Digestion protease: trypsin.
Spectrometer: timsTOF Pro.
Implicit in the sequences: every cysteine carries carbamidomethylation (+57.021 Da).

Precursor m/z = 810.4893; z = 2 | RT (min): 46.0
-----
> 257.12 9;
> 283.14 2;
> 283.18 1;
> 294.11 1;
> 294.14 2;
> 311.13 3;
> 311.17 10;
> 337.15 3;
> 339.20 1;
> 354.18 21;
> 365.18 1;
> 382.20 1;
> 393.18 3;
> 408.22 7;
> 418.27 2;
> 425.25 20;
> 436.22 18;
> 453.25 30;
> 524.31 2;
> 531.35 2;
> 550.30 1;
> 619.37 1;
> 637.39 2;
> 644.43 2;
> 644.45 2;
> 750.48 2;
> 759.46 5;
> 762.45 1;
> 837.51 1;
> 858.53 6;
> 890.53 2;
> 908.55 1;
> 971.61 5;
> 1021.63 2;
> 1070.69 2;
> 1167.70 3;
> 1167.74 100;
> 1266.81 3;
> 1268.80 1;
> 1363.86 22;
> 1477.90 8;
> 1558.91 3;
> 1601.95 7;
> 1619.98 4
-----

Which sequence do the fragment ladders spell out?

Taking the precursor at m/z 810.4893 with its charge of 2+, we get a neutral mass of 1618.964 Da.

Series: y; read from: C-terminus; start: water plus a proton (19.018):
y? 418.27: +399.25 = an open gap
y? 531.35: +113.08 = L/I
y? 644.43: +113.08 = L/I
y? 759.46: +115.03 = D
y? 858.53: +99.07 = V
y? 971.61: +113.08 = L/I
y? 1070.69: +99.08 = V
y? 1167.74: +97.05 = P
y? 1266.81: +99.07 = V
y? 1363.86: +97.05 = P
y? 1477.90: +114.04 = N
From the final y ion to the full peptide (MH+): 142.07 = a mass that would fit A + A

b fragments, read from the N-terminus, starting with one proton (1.007):
b? 257.12: +256.11 = a mass that would fit Q + Q
b? 354.18: +97.06 = P
b? 453.25: +99.07 = V
b? 550.30: +97.05 = P
b? 762.45: +212.15 = a gap that may be L/I + V (this step gives no order)

Partial sequence: {142.07}NPVPVLVDLL{399.25}. L is written for L/I.

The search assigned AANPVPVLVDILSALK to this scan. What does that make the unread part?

142.07 Da is AA, whose residues add up to 142.074.
399.25 Da is SALK, whose residues add up to 399.248.
Calculated mass 1618.966 Da; observed 1618.964 Da.

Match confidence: 99%
Interpreted peaks:
257.12,b3
283.14,int ANP
311.17,int NPV
337.15,b4-NH3
354.18,b4
408.22,int NPVP
418.27,y4
425.25,a5
436.22,b5-NH3
453.25,b5
524.31,int PVLVD
531.35,y5
550.30,b6
637.39,int PVLVDI
644.43,y6
759.46,y7
762.45,b8
858.53,y8
971.61,y9
1070.69,y10
1167.74,y11
1266.81,y12
1363.86,y13
1477.90,y14
1619.98,precursor